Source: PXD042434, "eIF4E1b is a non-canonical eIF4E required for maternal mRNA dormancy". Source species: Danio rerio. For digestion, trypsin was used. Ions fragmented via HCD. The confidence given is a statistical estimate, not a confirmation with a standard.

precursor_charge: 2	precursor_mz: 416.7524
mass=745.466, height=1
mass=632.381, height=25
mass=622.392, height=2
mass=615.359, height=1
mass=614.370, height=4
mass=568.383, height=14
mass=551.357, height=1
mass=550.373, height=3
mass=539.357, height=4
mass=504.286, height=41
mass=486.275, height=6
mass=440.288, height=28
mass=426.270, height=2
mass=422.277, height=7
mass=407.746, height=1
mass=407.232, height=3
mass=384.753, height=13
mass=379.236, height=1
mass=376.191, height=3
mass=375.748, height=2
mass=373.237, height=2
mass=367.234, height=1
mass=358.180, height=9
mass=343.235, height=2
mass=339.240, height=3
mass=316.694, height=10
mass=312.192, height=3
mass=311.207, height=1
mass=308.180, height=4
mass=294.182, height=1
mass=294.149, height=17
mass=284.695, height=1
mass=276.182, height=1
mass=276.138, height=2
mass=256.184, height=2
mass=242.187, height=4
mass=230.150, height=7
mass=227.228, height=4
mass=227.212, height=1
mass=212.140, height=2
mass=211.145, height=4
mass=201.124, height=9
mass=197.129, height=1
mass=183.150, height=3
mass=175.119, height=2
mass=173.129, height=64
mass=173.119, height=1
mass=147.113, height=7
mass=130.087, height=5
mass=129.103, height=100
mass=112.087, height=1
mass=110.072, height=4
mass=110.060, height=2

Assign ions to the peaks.
129.103 [y1-H2O], 130.087 [y1-NH3], 147.113 [y1], 173.129 [a2], 183.150 [internal PI-CO], 201.124 [b2], 211.145 [internal PI], 230.150 [y2-CH4SO], 242.187 [internal LK], 276.138 [y2-H2O], 284.695 [y5-CH4SO^2], 294.149 [y2], 308.180 [y5-NH3^2], 311.207 [b3-H2O], 312.192 [b3-NH3], 316.694 [y5^2], 339.240 [internal LKP], 343.235 [y3-CH4SO], 358.180 [internal PIM[+15.9949]], 373.237 [y6^2], 384.753 [precursor-CH4SO^2], 407.232 [y3], 407.746 [precursor-H2O^2], 426.270 [b4], 440.288 [y4-CH4SO], 486.275 [y4-H2O], 504.286 [y4], 539.357 [b5], 568.383 [y5-CH4SO], 615.359 [y5-NH3], 622.392 [b6-CH4SO], 632.381 [y5], 745.466 [y6]

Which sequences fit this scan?
SLKPIM[+15.9949]K (0.99)